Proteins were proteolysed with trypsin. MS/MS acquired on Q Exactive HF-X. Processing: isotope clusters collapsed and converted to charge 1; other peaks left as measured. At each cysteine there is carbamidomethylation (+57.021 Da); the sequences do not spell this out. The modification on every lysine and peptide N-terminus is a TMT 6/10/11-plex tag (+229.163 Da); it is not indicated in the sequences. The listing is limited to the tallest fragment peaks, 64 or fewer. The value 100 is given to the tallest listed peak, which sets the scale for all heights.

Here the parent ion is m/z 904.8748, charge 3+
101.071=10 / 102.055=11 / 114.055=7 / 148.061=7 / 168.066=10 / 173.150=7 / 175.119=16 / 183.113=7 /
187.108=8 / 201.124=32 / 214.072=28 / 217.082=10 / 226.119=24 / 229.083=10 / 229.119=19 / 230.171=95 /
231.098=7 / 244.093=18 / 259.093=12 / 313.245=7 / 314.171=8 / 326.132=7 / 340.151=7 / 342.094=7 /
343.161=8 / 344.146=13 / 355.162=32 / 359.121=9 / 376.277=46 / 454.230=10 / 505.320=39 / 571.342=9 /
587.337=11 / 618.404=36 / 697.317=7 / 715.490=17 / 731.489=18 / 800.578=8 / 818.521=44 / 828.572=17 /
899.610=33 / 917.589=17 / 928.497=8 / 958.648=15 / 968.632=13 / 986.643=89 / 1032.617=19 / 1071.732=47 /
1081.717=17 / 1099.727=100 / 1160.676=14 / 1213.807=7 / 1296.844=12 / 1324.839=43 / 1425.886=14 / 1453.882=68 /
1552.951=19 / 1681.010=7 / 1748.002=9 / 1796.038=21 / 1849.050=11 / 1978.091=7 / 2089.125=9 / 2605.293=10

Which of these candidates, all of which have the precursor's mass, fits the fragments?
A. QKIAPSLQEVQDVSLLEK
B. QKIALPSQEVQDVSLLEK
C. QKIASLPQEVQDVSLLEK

(C)

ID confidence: near certain, 99%
Fragment assignments: y1 = 376.277; y2 = 505.320; y3 = 618.404; y4 = 731.489; y5 = 818.521; y6 = 917.589; y7 = 1032.617; y8 = 1160.676; b2 = 715.490; b3 = 828.572; b4 = 899.610; b5 = 986.643; b6 = 1099.727; b8 = 1324.839; b9 = 1453.882; b10 = 1552.951; b11 = 1681.010; b12 = 1796.038; b5-H2O = 968.632; b6-H2O = 1081.717; a3 = 800.578; a5 = 958.648; a6 = 1071.732; a8 = 1296.844; a9 = 1425.886; internal SL-H2O = 183.113; internal VS = 187.108; internal SL = 201.124; internal PQ = 226.119; internal EV = 229.119; internal QD = 244.093; internal VQD = 343.161; internal PQE = 355.162; internal PQEV = 454.230; internal PQEVQD = 697.317; Q immonium = 101.071; E immonium = 102.055; intact tag = 230.171